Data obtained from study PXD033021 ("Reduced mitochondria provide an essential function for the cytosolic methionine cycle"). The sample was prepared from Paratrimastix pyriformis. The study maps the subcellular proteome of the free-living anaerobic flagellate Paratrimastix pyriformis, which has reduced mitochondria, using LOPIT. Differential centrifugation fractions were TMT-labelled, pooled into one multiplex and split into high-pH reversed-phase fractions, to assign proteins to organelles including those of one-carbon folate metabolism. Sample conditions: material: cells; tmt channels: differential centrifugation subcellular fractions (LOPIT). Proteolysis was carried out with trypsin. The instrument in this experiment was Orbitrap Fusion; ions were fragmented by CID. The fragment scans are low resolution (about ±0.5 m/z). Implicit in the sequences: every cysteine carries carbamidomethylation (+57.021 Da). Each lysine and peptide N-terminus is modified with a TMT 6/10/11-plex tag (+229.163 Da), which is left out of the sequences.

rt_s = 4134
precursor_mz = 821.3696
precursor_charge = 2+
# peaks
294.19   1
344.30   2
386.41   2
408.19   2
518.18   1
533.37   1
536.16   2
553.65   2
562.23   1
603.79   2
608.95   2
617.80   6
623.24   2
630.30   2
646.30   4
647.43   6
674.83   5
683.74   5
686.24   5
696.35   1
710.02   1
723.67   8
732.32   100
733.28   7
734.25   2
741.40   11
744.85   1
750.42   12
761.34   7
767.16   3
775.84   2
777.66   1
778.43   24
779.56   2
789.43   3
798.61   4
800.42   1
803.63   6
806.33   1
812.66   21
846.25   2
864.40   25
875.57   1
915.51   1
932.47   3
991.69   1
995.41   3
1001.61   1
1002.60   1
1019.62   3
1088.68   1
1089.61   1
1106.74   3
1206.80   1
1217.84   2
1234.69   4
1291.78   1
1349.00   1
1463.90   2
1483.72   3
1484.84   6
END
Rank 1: RFNMPGSSQGGDC (prob. 99%)
Chemical formula: C63[13C]4H105N20[15N]O23S2
Monoisotopic mass: 1640.7238 Da
Precursor mass error: +0.5 ppm
Share of listed intensity explained: 67%
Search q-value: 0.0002
Peak labels: y4 = 408.19; b3-NH3 = 630.30; b3 = 647.43; b12-H2O^2 = 723.67; b12^2 = 732.32; a4 = 750.42; b4-NH3 = 761.34; y8 = 767.16; b4 = 778.43; b4 M+1 = 779.56; precursor-H2O^2 = 812.66; y9 = 864.40; b6 = 932.47; y10 = 995.41; b7 = 1019.62; b8 = 1106.74; b9 = 1234.69